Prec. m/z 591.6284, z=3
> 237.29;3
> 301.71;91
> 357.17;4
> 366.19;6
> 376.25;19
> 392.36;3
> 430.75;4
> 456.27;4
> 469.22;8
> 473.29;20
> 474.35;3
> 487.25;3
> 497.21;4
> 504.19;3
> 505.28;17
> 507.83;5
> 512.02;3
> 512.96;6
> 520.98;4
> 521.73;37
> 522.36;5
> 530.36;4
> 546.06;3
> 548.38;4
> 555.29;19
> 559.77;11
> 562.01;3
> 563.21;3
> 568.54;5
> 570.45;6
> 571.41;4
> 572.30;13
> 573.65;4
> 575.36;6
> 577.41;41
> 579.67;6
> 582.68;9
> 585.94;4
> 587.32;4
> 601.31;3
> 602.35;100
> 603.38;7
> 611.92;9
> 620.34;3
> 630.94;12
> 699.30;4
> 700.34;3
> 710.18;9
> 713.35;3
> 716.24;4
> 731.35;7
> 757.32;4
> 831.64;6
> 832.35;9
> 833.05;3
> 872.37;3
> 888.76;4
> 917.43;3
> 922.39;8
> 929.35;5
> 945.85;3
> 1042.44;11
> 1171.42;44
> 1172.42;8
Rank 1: RPDQMEDGLEPEK[+229.1629] (secure)
PTMs: a TMT 6/10/11-plex tag on K13 | Calculated mass: 1771.8614 Da | Mass error: +1.1 ppm | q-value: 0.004 | From protein: Kinesin-like protein KIFC1 (KIFC1, Q9BW19) | Position in protein: 38-50 | Species: Homo sapiens | Precursor neutral mass: 1771.863 Da
Peak annotations:
301.71	y_3 2+
366.19	y_4 2+
376.25	y_1
469.22	a_4
487.25	y_2-H2O
497.21	b_4
505.28	y_2
521.73	b_9 2+
577.41	b_10-H2O 2+
602.35	y_3
603.38	y_3 isotope
699.30	b_12 2+
713.35	y_4-H2O
731.35	y_4
757.32	b_6
872.37	b_7
929.35	b_8
1042.44	b_9
1171.42	b_10
1172.42	b_10 isotope

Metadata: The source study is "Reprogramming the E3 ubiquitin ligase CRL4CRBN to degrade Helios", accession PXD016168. The sample was prepared from Homo sapiens. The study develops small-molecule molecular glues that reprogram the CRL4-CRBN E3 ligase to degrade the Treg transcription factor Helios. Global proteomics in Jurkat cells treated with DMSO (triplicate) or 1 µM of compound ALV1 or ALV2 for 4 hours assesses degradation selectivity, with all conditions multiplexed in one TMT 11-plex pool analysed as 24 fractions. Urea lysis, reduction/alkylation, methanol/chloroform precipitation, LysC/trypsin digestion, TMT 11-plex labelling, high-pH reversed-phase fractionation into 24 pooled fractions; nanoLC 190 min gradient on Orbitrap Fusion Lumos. Conditions of this sample: run type: fraction series; strain: Jurkat; material: cells; health: T-cell acute lymphoblastic leukemia cell line; time: 4 hours; tmt channels: vehicle (DMSO) x3, ALV1 1 µM, ALV2 1 µM; fraction: 1. Cleavage enzyme: trypsin. Fragment spectra were generated by CID and measured on Orbitrap Fusion Lumos. Fragments were measured at unit resolution, so match them within 0.5 m/z.